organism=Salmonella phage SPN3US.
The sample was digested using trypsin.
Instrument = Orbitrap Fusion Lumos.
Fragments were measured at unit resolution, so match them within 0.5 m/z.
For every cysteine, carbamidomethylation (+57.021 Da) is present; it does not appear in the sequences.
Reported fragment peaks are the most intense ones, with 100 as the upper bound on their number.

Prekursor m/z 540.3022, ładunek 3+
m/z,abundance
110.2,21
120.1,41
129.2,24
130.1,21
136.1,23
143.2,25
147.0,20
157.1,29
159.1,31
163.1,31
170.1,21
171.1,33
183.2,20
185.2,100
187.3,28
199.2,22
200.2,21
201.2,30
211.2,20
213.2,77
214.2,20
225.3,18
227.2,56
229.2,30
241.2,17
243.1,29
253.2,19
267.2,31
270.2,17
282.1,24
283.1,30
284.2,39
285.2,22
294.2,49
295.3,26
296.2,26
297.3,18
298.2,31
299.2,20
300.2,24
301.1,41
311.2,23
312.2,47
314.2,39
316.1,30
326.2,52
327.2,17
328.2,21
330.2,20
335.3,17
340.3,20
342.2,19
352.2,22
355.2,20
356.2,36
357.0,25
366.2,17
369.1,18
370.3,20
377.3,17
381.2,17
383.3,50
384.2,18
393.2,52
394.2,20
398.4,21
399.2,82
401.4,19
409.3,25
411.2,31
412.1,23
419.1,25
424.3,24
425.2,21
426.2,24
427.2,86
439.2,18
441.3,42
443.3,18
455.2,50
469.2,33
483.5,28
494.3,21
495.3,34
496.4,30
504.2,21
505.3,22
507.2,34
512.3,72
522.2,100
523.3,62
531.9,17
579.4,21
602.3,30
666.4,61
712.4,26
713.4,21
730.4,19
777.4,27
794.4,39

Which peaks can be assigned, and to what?
294.2 y2; 393.2 y3; 579.4 y4; 666.4 y5; 794.4 y6; 213.2 b2; 312.2 b3; 383.3 b4; 712.4 b7; 777.4 y6-NH3; 185.2 a2; 284.2 a3; 159.1 Imm-W; 384.2 b4 iso1

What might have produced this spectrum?
VLVAIDTLQSWVM[Oxidation]K
Probability: 99%
Other candidates: none in contention

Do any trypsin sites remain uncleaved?
Zero.